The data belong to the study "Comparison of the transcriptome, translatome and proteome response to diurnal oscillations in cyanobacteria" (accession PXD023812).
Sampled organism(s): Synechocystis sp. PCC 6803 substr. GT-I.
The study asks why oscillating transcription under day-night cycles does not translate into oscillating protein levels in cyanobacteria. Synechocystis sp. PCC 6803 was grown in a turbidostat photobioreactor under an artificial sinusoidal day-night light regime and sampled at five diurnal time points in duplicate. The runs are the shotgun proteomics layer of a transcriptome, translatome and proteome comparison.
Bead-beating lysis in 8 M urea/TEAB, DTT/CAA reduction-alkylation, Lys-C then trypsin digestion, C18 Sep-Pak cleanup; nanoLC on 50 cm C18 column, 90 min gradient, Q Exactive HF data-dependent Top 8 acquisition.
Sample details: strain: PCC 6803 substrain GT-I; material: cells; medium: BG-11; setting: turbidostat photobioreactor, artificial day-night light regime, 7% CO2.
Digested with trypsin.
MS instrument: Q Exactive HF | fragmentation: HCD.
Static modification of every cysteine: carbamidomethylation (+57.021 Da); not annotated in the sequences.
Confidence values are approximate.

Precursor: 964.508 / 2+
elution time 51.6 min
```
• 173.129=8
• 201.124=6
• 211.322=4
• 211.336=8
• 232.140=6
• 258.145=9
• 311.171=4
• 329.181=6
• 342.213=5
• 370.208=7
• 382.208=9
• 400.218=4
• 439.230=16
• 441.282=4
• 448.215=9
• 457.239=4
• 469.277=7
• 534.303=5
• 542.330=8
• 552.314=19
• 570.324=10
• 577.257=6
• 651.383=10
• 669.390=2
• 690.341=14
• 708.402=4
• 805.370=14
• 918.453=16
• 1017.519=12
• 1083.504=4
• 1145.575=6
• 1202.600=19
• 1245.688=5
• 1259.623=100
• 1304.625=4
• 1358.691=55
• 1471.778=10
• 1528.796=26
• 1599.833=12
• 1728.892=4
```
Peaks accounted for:
232.140,y(2)
448.215,y(4)
577.257,y(5)
690.341,y(6)
805.370,y(7)
918.453,y(8)
1017.519,y(9)
1145.575,y(10)
1202.600,y(11)
1259.623,y(12)
1358.691,y(13)
1471.778,y(14)
1528.796,y(15)
1599.833,y(16)
201.124,b(2)
258.145,b(3)
329.181,b(4)
400.218,b(5)
457.239,b(6)
570.324,b(7)
669.390,b(8)
311.171,b(4)-H2O
382.208,b(5)-H2O
439.230,b(6)-H2O
552.314,b(7)-H2O
651.383,b(8)-H2O
708.402,b(9)-H2O
173.129,a(2)
542.330,a(7)
Interpretation: TVGAAGLVGGQVLDLESEGR - 99%
PTMs: none
Elemental formula: C81H138N24O30
Calculated mass: 1927.0011 Da
Share of listed intensity explained: 88%
Source protein: dimethylallyltranstransferase (crtE, P72683)
Position in protein: 154-173
Organism: Synechocystis sp.
Stretches of unproven order: T1-V2, S17-E18, G19-R20